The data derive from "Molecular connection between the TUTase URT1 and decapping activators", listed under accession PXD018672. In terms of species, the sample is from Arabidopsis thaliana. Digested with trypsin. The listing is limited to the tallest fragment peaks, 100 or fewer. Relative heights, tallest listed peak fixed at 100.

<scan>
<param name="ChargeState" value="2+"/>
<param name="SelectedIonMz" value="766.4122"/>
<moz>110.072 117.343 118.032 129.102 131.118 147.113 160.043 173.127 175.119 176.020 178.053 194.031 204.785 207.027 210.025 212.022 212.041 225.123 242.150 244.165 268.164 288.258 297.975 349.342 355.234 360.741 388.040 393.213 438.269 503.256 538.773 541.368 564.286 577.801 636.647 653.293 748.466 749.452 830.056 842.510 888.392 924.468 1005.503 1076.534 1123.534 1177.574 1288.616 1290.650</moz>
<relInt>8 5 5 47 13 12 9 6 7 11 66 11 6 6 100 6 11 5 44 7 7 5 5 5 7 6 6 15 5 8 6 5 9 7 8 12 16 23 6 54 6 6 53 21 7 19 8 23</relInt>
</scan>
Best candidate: LQLTAPVC[Carbamidomethyl]TSKGEK - very likely
Formula: C65H114N18O22S
Share of listed intensity explained: 31%
Cleavages seen: 5 of 13
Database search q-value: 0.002
Neutral mass: 1530.810 Da
Residues the ladder does not order: L1-Q2, P6-E13
Interpreted peaks: y1-H2O at 129.102, y1 at 147.113, b2-NH3 at 225.123, b2 at 242.150, internal-APV at 268.164, b3 at 355.234, b4-H2O at 438.269, y9 2+ at 503.256, y10 2+ at 538.773, y9 at 1005.503, y10 at 1076.534, y11 at 1177.574